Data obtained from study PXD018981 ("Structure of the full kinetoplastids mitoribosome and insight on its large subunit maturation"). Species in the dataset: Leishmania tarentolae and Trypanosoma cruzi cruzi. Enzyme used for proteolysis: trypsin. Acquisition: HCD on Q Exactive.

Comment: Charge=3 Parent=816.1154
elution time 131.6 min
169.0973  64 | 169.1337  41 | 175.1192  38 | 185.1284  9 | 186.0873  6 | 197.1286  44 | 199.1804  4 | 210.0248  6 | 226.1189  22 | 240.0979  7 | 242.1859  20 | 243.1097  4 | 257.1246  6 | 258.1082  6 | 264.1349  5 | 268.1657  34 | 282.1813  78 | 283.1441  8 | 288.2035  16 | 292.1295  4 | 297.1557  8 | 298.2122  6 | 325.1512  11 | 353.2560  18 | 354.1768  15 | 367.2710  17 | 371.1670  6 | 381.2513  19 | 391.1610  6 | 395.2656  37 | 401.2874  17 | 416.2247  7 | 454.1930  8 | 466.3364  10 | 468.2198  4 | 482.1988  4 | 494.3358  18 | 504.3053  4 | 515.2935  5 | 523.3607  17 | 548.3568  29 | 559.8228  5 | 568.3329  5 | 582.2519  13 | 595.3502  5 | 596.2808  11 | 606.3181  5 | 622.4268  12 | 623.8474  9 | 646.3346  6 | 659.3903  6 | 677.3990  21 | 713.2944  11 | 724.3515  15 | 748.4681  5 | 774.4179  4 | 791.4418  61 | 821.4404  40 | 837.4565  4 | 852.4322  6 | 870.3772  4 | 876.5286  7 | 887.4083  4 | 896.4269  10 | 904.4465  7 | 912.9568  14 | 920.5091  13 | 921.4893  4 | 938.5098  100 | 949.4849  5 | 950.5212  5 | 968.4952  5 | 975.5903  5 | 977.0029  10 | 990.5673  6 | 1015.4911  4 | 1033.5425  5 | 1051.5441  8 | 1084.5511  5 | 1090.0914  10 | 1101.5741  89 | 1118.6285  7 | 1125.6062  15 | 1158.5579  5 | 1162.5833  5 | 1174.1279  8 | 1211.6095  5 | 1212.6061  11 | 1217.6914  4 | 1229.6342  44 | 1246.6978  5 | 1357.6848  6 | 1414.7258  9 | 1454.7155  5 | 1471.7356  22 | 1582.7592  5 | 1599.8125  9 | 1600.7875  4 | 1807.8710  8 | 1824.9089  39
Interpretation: VPALLKPQQGGQQYFNEFLIR (99%)
Elemental formula: C114H176N30O30
Error: +3.1 ppm
Explained intensity: 77%
Cleavages seen: 18 of 20
Species: Leishmania tarentolae
Fragment matches:
169.10	internal PA
169.13	a_2
175.12	y_1
185.13	internal AL
186.09	internal QG
197.13	b_2
226.12	internal PQ
242.19	internal LK
243.11	internal QGG
257.12	internal QQ
264.13	internal QY-CO
268.17	b_3
282.18	internal PAL
288.20	y_2
292.13	internal QY
298.21	internal ALL
353.26	a_4
354.18	internal PQQ
371.17	internal QQGG
381.25	b_4
391.16	internal FNE
395.27	internal PALL
401.29	y_3
466.34	a_5
468.22	internal PQQGG
494.34	b_5
523.36	internal PALLK
548.36	y_4
596.28	internal PQQGGQ
606.32	y_9-H2O++
622.43	b_6
659.39	y_5-H2O
677.40	y_5
774.42	y_6-NH3
791.44	y_6
904.45	y_15-NH3++
912.96	y_15++
921.49	y_7-NH3
938.51	y_7
968.50	y_16-NH3++
977.00	y_16++
1033.54	y_17++
1084.55	y_8-NH3
1090.09	y_18++
1101.57	y_8
1125.61	y_19++
1174.13	y_20++
1212.61	y_9-NH3
1217.69	b_12
1229.63	y_9
1357.68	y_10
1414.73	y_11
1454.72	y_12-NH3
1471.74	y_12
1582.76	y_13-NH3
1807.87	y_15-NH3
1824.91	y_15